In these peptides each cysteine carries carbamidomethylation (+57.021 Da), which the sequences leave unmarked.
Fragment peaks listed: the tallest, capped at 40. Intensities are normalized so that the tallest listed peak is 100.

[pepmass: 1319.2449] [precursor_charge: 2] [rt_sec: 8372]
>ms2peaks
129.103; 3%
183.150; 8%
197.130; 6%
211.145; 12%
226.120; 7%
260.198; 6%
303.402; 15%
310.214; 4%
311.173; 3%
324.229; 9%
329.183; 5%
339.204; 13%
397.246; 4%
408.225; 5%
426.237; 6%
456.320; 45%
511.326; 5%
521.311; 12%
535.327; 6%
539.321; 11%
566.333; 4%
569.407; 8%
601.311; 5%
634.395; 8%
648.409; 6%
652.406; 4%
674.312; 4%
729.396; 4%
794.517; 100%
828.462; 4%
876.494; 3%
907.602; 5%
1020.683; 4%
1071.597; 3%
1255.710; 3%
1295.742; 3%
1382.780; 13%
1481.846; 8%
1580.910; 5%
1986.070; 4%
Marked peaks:
y2 260.198
y4 456.320
y5 569.407
y7 794.517
y8 907.602
y9 1020.683
y11 1295.742
y12 1382.780
y13 1481.846
y14 1580.910
y18 1986.070
b4 329.183
b5 426.237
b6 539.321
b7 652.406
b13 1255.710
y1-H2O 129.103
b4-H2O 311.173
b5-H2O 408.225
b6-H2O 521.311
b7-H2O 634.395
b10-H2O 876.494
a6 511.326
internal-PI-CO 183.150
internal-PV 197.130
internal-PI 211.145
internal-PQ 226.120
internal-LPV 310.214
internal-PII 324.229
internal-IPQ 339.204
internal-PQLPV 535.327
internal-PIIGGQ 566.333
internal-PQLPVI 648.409
Suggested sequence: IGGTPIIGGQYVVSCDLIPQLPVIK - confident
Calculated monoisotopic mass: 2636.4611 Da
Species: Drosophila melanogaster
Neutral mass: 2636.475 Da
Stretches of unproven order: I1-T4, G8-Y11, C15-D16, P19-Q20, P22-V23, I24-K25

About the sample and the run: Taxon: Drosophila melanogaster. The sample was digested using trypsin. The method of fragmentation was HCD.